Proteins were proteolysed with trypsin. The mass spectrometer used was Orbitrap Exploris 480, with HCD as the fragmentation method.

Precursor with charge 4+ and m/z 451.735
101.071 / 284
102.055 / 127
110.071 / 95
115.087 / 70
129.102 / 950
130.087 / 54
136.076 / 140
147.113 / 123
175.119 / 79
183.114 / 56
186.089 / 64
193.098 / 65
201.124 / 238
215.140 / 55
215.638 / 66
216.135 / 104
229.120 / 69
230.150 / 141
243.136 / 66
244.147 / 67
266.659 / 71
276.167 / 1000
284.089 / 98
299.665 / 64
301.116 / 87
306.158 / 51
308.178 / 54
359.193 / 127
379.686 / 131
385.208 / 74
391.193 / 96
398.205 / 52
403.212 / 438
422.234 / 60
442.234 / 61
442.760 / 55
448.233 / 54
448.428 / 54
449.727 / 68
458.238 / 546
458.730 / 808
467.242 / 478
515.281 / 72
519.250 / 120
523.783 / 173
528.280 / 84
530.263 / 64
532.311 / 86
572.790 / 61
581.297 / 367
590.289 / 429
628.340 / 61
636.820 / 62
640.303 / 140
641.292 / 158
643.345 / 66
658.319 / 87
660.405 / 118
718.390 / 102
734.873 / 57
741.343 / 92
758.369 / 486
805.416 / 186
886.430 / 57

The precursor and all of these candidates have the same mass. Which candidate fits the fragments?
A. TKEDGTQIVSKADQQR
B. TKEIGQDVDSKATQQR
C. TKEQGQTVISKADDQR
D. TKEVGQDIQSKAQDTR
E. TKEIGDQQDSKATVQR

TKEVGQDIQSKAQDTR (D). Count the b and y ions that match: 4 for A, 5 for B, 3 for C, 17 for D and 3 for E.

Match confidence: firm
Ion assignments:
y1: 175.119
y2: 276.167
y3: 391.193
y4: 519.250
y5: 590.289
y6: 718.390
y7: 805.416
y7^2+: 403.212
y8^2+: 467.242
y9^2+: 523.783
y10^2+: 581.297
b2: 230.150
b3: 359.193
b5: 515.281
b6: 643.345
b7: 758.369
b7^2+: 379.686
y8-H2O^2+: 458.238
y8-NH3^2+: 458.730
b7-NH3: 741.343
int(GQ): 186.089
int(EV-CO): 201.124
int(SK): 216.135
int(EV): 229.120
int(GQD): 301.116
Imm-Q: 101.071
Imm-E: 102.055